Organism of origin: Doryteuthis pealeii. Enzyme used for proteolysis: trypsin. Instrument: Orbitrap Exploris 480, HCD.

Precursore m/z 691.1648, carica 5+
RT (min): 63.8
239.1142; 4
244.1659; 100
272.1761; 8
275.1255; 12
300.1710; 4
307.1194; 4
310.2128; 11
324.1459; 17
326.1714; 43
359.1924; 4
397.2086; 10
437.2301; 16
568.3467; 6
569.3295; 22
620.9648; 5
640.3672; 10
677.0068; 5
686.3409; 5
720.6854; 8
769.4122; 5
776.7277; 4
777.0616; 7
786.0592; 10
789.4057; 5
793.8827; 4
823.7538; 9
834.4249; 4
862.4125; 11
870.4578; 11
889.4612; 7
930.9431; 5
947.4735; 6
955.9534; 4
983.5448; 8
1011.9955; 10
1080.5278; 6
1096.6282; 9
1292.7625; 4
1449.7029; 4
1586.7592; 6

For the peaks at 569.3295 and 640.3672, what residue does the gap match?
Gap: 71.0377 | Match: alanine (A) | Residue mass: 71.0371

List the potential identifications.
IWHHTFYNELRVAPEEHPVLLTEAPLN(+0.98)PK
Assignment confidence: 0.99

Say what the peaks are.
239.1142  int. HT
244.1659  y2
272.1761  a2
275.1255  int. HH
300.1710  b2
310.2128  int. PVL
324.1459  int. WH
326.1714  int. PLN(+0.98)
359.1924  y3
397.2086  int. VAPE
437.2301  b3
569.3295  y5
640.3672  y6
720.6854  b17(3+)
769.4122  y7
786.0592  b19(3+)
823.7538  b20(3+)
834.4249  b13(2+)
870.4578  y8
947.4735  b15(2+)
983.5448  y9
1011.9955  b16(2+)
1080.5278  b17(2+)
1096.6282  y10

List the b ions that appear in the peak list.
b2, b3, b13, b15, b16, b17, b19 and b20.

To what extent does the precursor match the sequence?
The computed m/z is 691.1618; the error is therefore +4.4 ppm.

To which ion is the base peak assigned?
The signal at m/z 244.1659 corresponds to y2, namely the last 2 residues (PK), charge 1+.

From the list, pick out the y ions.
y2, y3, y5, y6, y7, y8, y9 and y10.